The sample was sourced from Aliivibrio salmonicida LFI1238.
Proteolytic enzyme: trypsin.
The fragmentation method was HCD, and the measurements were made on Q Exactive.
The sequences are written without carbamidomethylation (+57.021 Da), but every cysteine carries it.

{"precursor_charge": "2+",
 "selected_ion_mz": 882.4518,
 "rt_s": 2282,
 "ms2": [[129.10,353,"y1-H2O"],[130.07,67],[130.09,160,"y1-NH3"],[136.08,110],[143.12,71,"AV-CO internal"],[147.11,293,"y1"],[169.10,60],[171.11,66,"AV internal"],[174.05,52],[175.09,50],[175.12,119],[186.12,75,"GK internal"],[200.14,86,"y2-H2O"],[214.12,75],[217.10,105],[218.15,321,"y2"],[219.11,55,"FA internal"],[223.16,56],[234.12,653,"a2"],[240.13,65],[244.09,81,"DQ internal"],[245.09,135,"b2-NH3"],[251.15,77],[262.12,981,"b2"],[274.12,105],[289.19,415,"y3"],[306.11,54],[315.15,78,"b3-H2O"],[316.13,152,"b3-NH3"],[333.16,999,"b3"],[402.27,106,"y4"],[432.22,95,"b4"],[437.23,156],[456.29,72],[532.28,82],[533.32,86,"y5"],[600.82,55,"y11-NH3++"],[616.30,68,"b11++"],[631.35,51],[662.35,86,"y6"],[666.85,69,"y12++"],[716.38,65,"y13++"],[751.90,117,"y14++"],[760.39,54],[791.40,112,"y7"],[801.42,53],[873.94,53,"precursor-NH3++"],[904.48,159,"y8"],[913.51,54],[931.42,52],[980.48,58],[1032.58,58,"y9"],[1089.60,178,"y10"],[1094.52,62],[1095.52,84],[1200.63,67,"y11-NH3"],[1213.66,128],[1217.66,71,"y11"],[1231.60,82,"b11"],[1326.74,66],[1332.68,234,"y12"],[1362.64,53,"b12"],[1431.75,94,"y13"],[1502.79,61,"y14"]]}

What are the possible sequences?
{"NFAVDQGKLEEMIAAK": "99%"}

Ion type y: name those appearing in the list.
y1, y2, y3, y4, y5, y6, y7, y8, y9, y10, y11, y12, y13 and y14.

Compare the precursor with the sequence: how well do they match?
The m/z calculates to 882.4535, so the error is -1.9 ppm.

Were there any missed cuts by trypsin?
The peptide has 1, after K8.